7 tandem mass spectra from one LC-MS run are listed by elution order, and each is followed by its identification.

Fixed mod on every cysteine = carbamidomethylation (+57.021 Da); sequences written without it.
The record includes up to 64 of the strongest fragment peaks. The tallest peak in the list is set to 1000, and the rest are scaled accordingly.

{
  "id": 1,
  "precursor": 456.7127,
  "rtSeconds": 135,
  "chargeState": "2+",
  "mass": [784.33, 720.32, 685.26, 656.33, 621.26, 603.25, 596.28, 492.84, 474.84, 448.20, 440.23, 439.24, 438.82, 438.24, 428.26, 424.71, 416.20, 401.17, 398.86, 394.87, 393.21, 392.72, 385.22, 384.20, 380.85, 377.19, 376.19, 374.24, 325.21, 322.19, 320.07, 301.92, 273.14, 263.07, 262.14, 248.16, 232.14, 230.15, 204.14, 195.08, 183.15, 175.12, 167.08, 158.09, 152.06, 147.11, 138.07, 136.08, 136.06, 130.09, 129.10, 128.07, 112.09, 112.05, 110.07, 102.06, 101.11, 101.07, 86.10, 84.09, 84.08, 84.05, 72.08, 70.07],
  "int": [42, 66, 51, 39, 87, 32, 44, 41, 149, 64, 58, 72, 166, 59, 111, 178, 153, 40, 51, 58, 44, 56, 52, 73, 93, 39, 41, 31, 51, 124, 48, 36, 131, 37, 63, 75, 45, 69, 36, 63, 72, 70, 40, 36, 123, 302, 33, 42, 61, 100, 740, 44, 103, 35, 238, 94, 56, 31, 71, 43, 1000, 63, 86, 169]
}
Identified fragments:
147.11 → y1
685.26 → y5
784.33 → y6
129.10 → y1-H2O
130.09 → y1-NH3
230.15 → y2-CH4SO
621.26 → y5-CH4SO
720.32 → y6-CH4SO
101.11 → a1
424.71 → precursor-CH4SO++
448.20 → precursor-NH3++
72.08 → V immonium
84.05 → E-H2O immonium
84.08 → K-NH3 immonium
102.06 → E immonium
Candidate peptides:
- KVEDM[Oxidation]M[Oxidation]K	90%
Theoretical neutral mass: 911.4092 Da
Organism: Homo sapiens
Order not fixed by the main ion series: E3-M6

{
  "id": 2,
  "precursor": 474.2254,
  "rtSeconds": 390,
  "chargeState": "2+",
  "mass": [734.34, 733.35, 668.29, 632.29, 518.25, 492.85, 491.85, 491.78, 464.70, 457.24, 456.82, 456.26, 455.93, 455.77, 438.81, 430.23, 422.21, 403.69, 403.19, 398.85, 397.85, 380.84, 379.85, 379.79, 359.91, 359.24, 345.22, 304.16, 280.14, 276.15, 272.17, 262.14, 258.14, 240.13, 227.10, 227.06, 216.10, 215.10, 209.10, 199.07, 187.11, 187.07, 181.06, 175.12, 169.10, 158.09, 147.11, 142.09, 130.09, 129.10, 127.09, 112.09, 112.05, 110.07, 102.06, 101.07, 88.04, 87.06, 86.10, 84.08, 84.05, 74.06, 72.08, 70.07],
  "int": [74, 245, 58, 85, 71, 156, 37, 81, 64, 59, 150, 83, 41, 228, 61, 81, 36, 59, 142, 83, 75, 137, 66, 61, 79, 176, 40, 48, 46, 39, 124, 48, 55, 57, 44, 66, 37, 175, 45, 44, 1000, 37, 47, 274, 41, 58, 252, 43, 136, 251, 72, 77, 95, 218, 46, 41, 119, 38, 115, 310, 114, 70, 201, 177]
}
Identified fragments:
147.11 → y1
276.15 → y2
518.25 → y4
632.29 → y5
733.35 → y6
215.10 → b2
129.10 → y1-H2O
130.09 → y1-NH3
258.14 → y2-H2O
88.04 → a1
187.11 → a2
72.08 → V immonium
74.06 → T immonium
84.05 → E-H2O immonium
84.08 → K-NH3 immonium
87.06 → N immonium
101.07 → Q immonium
102.06 → E immonium
Candidate peptides:
- DVTNNQEK	95%
Theoretical neutral mass: 946.4356 Da
Organism: Homo sapiens
Order not fixed by the main ion series: D1-V2, N5-Q6

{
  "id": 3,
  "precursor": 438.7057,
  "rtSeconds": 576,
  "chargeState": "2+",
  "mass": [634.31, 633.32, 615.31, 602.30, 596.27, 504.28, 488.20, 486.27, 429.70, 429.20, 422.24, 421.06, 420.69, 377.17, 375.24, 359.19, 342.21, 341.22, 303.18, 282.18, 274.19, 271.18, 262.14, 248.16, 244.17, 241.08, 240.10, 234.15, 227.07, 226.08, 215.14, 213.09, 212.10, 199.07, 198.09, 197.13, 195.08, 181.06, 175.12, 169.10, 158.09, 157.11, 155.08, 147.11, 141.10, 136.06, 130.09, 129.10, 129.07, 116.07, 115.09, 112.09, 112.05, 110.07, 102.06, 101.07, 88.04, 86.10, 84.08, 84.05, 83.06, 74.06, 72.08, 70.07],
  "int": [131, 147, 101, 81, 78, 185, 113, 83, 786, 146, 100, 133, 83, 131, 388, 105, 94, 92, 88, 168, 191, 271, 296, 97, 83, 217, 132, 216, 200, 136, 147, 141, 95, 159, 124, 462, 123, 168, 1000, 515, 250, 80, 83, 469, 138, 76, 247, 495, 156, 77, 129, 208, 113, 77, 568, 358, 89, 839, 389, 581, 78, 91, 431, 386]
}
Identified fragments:
175.12 → y1
274.19 → y2
375.24 → y3
504.28 → y4
633.32 → y5
157.11 → y1-H2O
158.09 → y1-NH3
486.27 → y4-H2O
615.31 → y5-H2O
226.08 → b2-H2O
227.07 → b2-NH3
101.07 → a1
429.70 → precursor-H2O++
72.08 → V immonium
74.06 → T immonium
84.05 → E-H2O immonium
88.04 → D immonium
102.06 → E immonium
112.09 → R-NH3 immonium
Candidate peptides:
- QDEETVR	99%
Theoretical neutral mass: 875.3985 Da
Organism: Homo sapiens
Order not fixed by the main ion series: Q1-D2

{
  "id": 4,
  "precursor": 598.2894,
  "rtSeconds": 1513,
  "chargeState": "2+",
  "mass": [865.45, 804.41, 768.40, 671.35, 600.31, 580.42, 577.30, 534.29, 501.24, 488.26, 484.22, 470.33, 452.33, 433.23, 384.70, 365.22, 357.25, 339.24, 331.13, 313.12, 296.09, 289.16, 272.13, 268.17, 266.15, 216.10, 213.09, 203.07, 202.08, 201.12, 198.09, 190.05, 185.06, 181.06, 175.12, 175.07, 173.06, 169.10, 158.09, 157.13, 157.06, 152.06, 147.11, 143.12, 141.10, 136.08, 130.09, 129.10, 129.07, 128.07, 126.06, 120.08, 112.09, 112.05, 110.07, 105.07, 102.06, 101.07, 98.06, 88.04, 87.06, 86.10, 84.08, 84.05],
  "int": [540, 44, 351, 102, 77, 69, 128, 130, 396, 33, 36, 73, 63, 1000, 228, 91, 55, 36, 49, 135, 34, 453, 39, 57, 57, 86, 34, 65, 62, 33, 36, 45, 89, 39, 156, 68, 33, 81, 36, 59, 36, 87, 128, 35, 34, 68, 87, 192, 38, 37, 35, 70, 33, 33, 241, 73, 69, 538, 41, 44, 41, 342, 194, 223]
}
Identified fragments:
175.12 → y1
289.16 → y2
501.24 → y4
600.31 → y5
671.35 → y6
768.40 → y7
384.70 → y7++
865.45 → y8
433.23 → y8++
203.07 → b2
331.13 → b3
158.09 → y1-NH3
272.13 → y2-NH3
484.22 → y4-NH3
488.26 → y9-H2O++
185.06 → b2-H2O
313.12 → b3-H2O
88.04 → a1
175.07 → a2
141.10 → internal-PA-CO
169.10 → internal-PA
198.09 → internal-SQ-H2O
213.09 → internal-PD
216.10 → internal-SQ
266.15 → internal-PPA
268.17 → internal-PAV
365.22 → internal-PPAV
577.30 → internal-PPAVPD
84.05 → Q-NH3 immonium
87.06 → N immonium
101.07 → Q immonium
112.09 → R-NH3 immonium
Candidate peptides:
- DSQPPAVPDNR	99%
Theoretical neutral mass: 1194.5629 Da
Organism: Homo sapiens
Order not fixed by the main ion series: D1-S2, P8-D9

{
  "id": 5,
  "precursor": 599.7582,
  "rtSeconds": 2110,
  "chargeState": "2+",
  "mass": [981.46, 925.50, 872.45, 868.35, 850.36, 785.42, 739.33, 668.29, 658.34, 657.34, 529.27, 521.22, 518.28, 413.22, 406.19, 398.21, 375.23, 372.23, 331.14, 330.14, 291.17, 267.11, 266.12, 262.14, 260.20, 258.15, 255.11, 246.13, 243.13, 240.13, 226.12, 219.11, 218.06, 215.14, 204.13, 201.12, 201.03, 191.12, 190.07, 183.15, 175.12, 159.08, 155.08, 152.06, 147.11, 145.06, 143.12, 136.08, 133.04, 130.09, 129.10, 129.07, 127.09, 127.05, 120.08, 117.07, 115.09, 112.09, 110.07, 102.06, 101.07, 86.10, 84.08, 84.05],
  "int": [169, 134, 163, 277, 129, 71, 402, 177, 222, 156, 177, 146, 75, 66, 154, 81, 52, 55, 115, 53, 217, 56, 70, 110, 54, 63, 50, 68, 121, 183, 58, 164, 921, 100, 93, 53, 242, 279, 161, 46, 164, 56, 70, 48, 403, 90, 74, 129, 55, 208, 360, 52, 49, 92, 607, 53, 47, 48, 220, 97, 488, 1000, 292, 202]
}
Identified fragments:
147.11 → y1
204.13 → y2
291.17 → y3
406.19 → y4
521.22 → y5
668.29 → y6
739.33 → y7
981.46 → y9
218.06 → b2
331.14 → b3
129.10 → y1-H2O
130.09 → y1-NH3
850.36 → y8-H2O
190.07 → a2
117.07 → internal-SG-CO
127.05 → internal-SG-H2O
145.06 → internal-SG
191.12 → internal-AF-CO
215.14 → internal-IE-CO
219.11 → internal-AF
243.13 → internal-IE
84.05 → E-H2O immonium
84.08 → K-NH3 immonium
86.10 → L/I immonium
102.06 → E immonium
120.08 → F immonium
133.04 → C(cam) immonium
Candidate peptides:
- GCIEAFDDSGK	99%
Theoretical neutral mass: 1197.4972 Da
Organism: Homo sapiens
Order not fixed by the main ion series: G1-C2

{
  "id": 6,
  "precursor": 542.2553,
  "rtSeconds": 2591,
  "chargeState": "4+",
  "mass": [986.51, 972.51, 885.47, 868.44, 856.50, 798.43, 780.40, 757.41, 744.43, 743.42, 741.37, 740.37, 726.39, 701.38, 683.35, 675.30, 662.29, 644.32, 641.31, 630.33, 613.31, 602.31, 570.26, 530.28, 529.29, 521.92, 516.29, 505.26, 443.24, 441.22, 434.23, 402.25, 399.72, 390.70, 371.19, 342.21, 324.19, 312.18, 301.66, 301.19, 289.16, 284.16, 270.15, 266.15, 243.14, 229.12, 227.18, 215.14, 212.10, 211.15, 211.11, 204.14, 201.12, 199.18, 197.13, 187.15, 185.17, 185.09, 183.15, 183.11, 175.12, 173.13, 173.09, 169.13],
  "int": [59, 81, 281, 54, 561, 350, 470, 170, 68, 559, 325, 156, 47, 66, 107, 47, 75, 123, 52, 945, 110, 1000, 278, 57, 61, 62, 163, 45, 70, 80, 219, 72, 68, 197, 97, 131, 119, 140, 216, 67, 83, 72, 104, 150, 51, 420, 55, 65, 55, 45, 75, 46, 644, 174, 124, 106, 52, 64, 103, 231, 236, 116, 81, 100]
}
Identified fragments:
175.12 → y1
312.18 → y2
441.22 → y3
570.26 → y4
683.35 → y5
780.40 → y6
390.70 → y6++
173.09 → b2
Candidate peptides:
- ATLECHPLTM[Oxidation]TDPIEEHR	90%
Theoretical neutral mass: 2164.9881 Da
Organism: Homo sapiens
Order not fixed by the main ion series: A1-T2, L3-D12

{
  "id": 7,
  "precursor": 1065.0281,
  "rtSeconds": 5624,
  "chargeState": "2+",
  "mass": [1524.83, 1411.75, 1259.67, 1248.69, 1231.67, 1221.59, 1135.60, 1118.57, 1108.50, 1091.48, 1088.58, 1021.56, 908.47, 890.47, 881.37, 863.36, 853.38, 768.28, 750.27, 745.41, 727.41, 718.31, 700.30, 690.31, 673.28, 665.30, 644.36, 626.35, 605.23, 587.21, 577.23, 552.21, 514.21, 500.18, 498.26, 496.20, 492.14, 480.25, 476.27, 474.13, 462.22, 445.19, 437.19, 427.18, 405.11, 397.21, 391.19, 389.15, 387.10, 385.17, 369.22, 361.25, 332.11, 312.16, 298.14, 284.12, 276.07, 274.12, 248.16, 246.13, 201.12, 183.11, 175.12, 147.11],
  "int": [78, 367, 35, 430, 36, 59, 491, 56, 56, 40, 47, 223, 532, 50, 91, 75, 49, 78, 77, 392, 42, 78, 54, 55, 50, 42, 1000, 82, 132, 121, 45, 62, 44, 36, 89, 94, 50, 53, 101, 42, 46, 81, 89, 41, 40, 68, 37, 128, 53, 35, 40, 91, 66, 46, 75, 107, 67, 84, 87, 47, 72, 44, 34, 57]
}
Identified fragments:
147.11 → y1
248.16 → y2
361.25 → y3
476.27 → y4
644.36 → y6
745.41 → y7
908.47 → y8
1021.56 → y9
1135.60 → y10
1248.69 → y11
1411.75 → y12
1524.83 → y13
201.12 → b2
445.19 → b4
605.23 → b5
718.31 → b6
881.37 → b7
1108.50 → b9
1221.59 → b10
626.35 → y6-H2O
727.41 → y7-H2O
890.47 → y8-H2O
1118.57 → y10-NH3
1231.67 → y11-NH3
183.11 → b2-H2O
312.16 → b3-H2O
427.18 → b4-H2O
587.21 → b5-H2O
700.30 → b6-H2O
863.36 → b7-H2O
1091.48 → b9-NH3
577.23 → a5
690.31 → a6
853.38 → a7
246.13 → internal-CL-CO
274.12 → internal-CL
276.07 → internal-DC
284.12 → internal-PAD
332.11 → internal-SED
385.17 → internal-TPAD
387.10 → internal-EDC-H2O
389.15 → internal-DCL
397.21 → internal-PADL
405.11 → internal-EDC
437.19 → internal-CLY
492.14 → internal-SEDC
498.26 → internal-PADLT
552.21 → internal-DCLY
Candidate peptides:
- LSEDCLYLNIYTPADLTK	99%
Theoretical neutral mass: 2128.0398 Da
Order not fixed by the main ion series: L1-S2, E3-D4, P13-A14

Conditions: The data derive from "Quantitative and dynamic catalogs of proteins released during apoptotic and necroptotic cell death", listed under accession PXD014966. The sample comes from Homo sapiens. Urea denaturation and sonication, DTT reduction, iodoacetamide alkylation, LysC/trypsin overnight digestion, C18 StageTip cleanup; label-free LC-MS/MS on Orbitrap instruments. The sample: time: 1 h; method: label-free. enzyme=trypsin. Acquired with HCD fragmentation.